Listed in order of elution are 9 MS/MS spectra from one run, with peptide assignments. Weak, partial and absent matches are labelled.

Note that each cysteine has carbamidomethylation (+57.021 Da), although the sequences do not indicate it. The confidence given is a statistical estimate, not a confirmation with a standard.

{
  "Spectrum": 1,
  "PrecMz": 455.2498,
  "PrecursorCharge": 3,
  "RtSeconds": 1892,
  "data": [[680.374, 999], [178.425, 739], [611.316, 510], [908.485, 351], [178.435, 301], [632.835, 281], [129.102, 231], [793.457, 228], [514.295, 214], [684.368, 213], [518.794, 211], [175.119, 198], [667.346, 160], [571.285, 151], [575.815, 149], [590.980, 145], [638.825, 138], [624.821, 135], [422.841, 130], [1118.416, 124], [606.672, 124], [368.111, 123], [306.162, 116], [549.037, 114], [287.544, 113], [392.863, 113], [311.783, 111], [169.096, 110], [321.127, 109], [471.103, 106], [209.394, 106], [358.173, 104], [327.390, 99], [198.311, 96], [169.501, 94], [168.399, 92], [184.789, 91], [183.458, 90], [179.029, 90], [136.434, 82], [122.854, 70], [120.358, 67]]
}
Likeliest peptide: VNNKDLPS[-18.0106]PIER
Certainty: 85%
Alternatives: none in contention
PTMs: dehydration on S8 | Molecular formula: C59H98N18O19 | Intensity explained: 42% | Cleavages seen: 8 of 11
Labelled peaks: y(1) = 175.12; internal-NKD = 358.17; y(4) = 514.30; y(9)^2 = 518.79; b(5) = 571.29; y(10)^2 = 575.82; y(11)^2 = 632.84; b(6)-NH3 = 667.35; y(6) = 680.37; b(6) = 684.37; y(7) = 793.46; y(8) = 908.49

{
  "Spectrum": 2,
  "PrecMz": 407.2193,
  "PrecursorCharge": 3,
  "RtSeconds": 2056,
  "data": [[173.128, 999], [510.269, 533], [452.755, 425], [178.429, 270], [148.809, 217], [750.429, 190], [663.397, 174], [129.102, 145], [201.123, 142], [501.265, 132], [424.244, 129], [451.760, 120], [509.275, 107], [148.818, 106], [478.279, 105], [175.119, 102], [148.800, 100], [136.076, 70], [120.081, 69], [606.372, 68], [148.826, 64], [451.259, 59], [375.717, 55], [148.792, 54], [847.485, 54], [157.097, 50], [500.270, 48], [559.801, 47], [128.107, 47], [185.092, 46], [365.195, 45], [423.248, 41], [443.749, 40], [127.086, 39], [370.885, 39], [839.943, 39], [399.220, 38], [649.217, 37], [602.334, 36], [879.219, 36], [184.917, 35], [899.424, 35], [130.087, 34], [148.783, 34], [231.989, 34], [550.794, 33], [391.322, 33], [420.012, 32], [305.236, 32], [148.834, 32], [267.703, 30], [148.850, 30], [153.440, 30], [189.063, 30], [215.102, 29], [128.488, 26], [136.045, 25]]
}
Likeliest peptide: TVDGPSGKLW[+3.9949]R
Certainty: 90%
Alternatives: none in contention
PTMs: oxidation to kynurenine on W10 | Molecular formula: C53H86N16O17 | Intensity explained: 60% | Cleavages seen: 10 of 10
Labelled peaks: internal-PS-CO = 157.10; a(2) = 173.13; y(1) = 175.12; internal-PS = 185.09; b(2) = 201.12; internal-VD = 215.10; y(2) = 365.20; y(6)^2 = 375.72; y(7)^2 = 424.24; y(8)-H2O^2 = 443.75; y(8)^2 = 452.76; y(3) = 478.28; y(9)-H2O^2 = 501.27; y(9)^2 = 510.27; y(10)-H2O^2 = 550.79; y(10)^2 = 559.80; y(4) = 606.37; y(5) = 663.40; y(6) = 750.43; y(7) = 847.49

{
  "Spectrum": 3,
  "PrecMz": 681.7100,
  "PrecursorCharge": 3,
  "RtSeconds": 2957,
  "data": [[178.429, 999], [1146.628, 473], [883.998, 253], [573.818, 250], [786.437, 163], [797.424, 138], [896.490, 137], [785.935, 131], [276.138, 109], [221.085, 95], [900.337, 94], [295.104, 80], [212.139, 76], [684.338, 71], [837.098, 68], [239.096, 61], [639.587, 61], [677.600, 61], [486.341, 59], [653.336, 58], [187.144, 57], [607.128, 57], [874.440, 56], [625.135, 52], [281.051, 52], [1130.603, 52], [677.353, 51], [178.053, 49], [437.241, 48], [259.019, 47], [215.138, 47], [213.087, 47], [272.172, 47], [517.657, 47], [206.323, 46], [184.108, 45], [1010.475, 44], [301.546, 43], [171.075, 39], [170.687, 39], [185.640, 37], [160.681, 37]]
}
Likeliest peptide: M[+15.9949]KPVPDLVPGNFKSQLQK picked at isotope +1
Certainty: 90%
Alternatives: none in contention
PTMs: oxidation on M1 | Molecular formula: C92H152N24O26S | Intensity explained: 40% | Cleavages seen: 5 of 17
Labelled peaks: b(2)-CH4SO = 212.14; b(2) = 276.14; y(10)^2 = 573.82; b(6) = 684.34; y(14)^2 = 785.94; y(14)^2+i = 786.44; b(7) = 797.42; y(16)^2 = 884.00; b(8) = 896.49; y(10) = 1146.63

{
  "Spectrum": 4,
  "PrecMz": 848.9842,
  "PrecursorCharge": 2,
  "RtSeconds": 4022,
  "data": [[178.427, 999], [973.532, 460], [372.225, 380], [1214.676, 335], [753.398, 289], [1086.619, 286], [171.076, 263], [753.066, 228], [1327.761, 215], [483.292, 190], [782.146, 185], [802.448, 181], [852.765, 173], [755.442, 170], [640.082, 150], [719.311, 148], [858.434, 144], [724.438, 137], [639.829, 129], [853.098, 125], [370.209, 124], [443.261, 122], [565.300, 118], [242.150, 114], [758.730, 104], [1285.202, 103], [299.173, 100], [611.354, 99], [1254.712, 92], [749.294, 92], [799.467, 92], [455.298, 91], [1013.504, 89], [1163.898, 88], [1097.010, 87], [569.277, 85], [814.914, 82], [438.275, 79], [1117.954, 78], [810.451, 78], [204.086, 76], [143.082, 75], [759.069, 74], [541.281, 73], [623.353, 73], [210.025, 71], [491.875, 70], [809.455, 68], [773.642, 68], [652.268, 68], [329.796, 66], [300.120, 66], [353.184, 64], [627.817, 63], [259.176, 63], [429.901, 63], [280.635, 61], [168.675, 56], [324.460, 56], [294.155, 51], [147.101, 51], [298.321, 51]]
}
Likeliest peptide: AGLQLQISSSGVIAPGAK
Certainty: 90%
Alternatives: none in contention
PTMs: none | Molecular formula: C74H129N21O24 | Intensity explained: 34% | Cleavages seen: 8 of 17
Labelled peaks: b(3) = 242.15; internal-GLQ = 299.17; b(4)-NH3 = 353.18; b(4) = 370.21; y(4) = 372.23; y(5) = 443.26; a(5) = 455.30; b(5) = 483.29; b(6) = 611.35; b(7) = 724.44; y(9) = 799.47; y(11) = 973.53; y(12) = 1086.62; y(13) = 1214.68; b(13) = 1254.71; y(14) = 1327.76

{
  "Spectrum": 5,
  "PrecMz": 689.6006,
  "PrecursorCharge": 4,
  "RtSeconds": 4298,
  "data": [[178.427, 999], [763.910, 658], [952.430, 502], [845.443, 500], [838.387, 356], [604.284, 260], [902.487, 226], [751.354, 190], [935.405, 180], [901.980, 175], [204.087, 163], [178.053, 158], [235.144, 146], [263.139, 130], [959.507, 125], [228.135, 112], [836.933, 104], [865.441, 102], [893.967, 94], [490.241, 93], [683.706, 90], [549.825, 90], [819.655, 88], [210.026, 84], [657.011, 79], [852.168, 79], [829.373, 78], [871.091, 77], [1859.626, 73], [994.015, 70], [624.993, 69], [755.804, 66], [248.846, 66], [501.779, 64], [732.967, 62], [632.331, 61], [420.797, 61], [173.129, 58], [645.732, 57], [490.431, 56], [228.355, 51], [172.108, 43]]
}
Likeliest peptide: YRAALGKLPQQANDYLNSFNWER picked at isotope +1
Certainty: 90%
Alternatives: none in contention
PTMs: none | Molecular formula: C124H184N36O36 | Intensity explained: 52% | Cleavages seen: 8 of 22
Labelled peaks: internal-LN = 228.14; y(3) = 490.24; b(10)^2 = 549.83; y(4) = 604.28; y(5) = 751.35; b(14)^2 = 763.91; b(15)-NH3^2 = 836.93; y(6) = 838.39; b(15)^2 = 845.44; b(16)^2 = 901.98; b(16)^2+i = 902.49; y(7)-NH3 = 935.41; y(7) = 952.43; b(18)-NH3^2 = 994.02

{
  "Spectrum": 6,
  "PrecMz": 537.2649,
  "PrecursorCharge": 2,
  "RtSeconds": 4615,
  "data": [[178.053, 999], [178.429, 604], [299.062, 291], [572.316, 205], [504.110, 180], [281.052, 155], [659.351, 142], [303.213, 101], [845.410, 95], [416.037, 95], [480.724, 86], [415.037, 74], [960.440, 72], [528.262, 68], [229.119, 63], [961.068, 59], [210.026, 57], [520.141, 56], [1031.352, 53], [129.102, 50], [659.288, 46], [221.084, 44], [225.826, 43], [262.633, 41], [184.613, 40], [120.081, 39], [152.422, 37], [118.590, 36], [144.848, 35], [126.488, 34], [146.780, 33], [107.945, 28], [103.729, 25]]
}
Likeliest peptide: LDDASPGDKR
Certainty: 99%
Alternatives: none in contention
PTMs: none | Molecular formula: C43H72N14O18 | Intensity explained: 21% | Cleavages seen: 5 of 9
Labelled peaks: b(2) = 229.12; y(2) = 303.21; y(9)^2 = 480.72; p-H2O^2 = 528.26; y(5) = 572.32; y(6) = 659.35; y(8) = 845.41; y(9) = 960.44

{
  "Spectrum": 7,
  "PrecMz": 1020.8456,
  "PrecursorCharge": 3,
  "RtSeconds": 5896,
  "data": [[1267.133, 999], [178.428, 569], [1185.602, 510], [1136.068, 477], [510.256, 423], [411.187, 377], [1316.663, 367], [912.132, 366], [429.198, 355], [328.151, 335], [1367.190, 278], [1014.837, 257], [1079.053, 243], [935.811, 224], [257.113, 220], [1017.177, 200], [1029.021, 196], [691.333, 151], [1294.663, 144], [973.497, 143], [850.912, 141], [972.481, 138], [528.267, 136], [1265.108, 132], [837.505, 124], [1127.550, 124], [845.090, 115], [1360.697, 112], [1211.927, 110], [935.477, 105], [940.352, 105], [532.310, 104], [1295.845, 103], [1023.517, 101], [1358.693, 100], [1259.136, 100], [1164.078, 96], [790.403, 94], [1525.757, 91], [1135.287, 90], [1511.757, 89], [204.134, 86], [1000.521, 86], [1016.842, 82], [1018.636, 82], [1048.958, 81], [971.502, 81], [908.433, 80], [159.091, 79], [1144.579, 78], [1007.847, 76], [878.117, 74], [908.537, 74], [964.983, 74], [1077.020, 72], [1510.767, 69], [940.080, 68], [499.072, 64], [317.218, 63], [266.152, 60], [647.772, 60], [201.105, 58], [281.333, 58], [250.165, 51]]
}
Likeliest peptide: [+27.9949]-DLATVYVDVLKDSGRDYVSQFEGSALGK
Certainty: 85%
Alternatives: none in contention
PTMs: formylation on the N-terminus | Molecular formula: C135H210N34O47 | Intensity explained: 61% | Cleavages seen: 14 of 27
Labelled peaks: y(2) = 204.13; b(2) = 257.11; y(3) = 317.22; b(3) = 328.15; b(4)-H2O = 411.19; b(4) = 429.20; b(5)-H2O = 510.26; b(5) = 528.27; y(6) = 532.31; b(6) = 691.33; b(7) = 790.40; y(16)^2 = 850.91; y(17)^2 = 908.43; y(26)^3 = 935.48; y(26)^3+i = 935.81; y(18)^2 = 972.48; p-H2O^3 = 1014.84; y(10) = 1023.52; y(19)^2 = 1029.02; y(21)-NH3^2 = 1127.55; y(21)^2 = 1136.07; y(22)^2 = 1185.60; b(22)^2 = 1265.11; y(23)^2 = 1267.13; y(24)^2 = 1316.66; b(12) = 1360.70; y(25)^2 = 1367.19

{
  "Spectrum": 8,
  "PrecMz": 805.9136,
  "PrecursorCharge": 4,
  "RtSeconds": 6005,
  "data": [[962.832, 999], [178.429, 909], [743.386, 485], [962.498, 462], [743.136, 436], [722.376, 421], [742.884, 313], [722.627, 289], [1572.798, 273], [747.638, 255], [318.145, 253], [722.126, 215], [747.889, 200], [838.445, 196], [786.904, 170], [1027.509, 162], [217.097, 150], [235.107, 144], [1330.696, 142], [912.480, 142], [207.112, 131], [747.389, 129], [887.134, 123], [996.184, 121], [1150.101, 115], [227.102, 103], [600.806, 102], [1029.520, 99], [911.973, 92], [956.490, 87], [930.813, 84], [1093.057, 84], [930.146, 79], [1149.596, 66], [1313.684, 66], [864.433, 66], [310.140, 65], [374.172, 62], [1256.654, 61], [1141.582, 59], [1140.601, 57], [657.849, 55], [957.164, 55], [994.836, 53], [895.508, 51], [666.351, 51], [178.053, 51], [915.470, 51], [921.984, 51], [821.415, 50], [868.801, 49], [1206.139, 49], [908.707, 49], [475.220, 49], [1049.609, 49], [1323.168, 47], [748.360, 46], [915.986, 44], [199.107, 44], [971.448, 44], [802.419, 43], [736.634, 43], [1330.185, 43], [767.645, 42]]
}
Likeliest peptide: FSTPEFTILNTFHIPSFTIDFVEM[+31.9898]KVK
Certainty: 80%
Alternatives: none in contention
Labelled peaks: a(2) = 207.11; b(2)-H2O = 217.10; b(2) = 235.11; b(3)-H2O = 318.15; internal-PEF = 374.17; internal-TPEF = 475.22; y(5) = 666.35; y(24)^4 = 722.13; y(24)^4+i = 722.38; y(24)^4+2i = 722.63; y(25)^4 = 747.39; y(25)^4+i = 747.64; y(25)^4+2i = 747.89; y(13)^2 = 786.90; b(15)-H2O^2 = 864.43; y(22)^3 = 887.13; y(15)^2 = 911.97; y(7) = 912.48; y(23)^3 = 930.15; y(24)^3 = 962.50; y(24)^3+i = 962.83; y(25)^3 = 996.18; y(8) = 1027.51; y(18)^2 = 1093.06; y(9) = 1140.60; y(19)^2 = 1149.60; y(19)^2+i = 1150.10; y(20)^2 = 1206.14; y(21)^2 = 1256.65; y(22)^2 = 1330.19; y(13) = 1572.80

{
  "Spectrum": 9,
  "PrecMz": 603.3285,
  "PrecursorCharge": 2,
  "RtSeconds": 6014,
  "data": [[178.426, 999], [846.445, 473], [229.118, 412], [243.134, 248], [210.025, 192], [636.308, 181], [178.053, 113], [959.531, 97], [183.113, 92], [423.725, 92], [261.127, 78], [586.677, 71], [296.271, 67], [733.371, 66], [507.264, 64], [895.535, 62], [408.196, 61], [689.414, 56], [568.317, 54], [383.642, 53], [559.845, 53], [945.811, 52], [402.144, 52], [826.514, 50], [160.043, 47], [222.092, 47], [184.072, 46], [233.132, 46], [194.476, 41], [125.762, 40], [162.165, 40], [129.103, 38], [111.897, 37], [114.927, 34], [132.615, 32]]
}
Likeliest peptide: M[+15.9949]LFVEPILEV
Certainty: 99%
Alternatives: none in contention
PTMs: oxidation on M1 | Molecular formula: C57H92N10O16S | Intensity explained: 35% | Cleavages seen: 6 of 9
Labelled peaks: y(2)-H2O = 229.12; a(2) = 233.13; b(2) = 261.13; b(3) = 408.20; b(4) = 507.26; b(5) = 636.31; b(7) = 846.45; b(8)-CH4SO = 895.54; b(8) = 959.53

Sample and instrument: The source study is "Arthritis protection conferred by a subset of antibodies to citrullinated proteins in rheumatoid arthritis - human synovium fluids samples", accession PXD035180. Sample organism: Homo sapiens. Synovial fluid from rheumatoid arthritis patients was subjected to immunoprecipitation with monoclonal anti-citrullinated protein antibodies (E4, L2, and the non-citrulline-binding mutant E4m) to identify captured proteins. The sample: material: synovial fluid, immunoprecipitated; clinical group: rheumatoid arthritis. Digestion: trypsin. For these measurements the instrument was Orbitrap Fusion Lumos and fragmentation was done by HCD.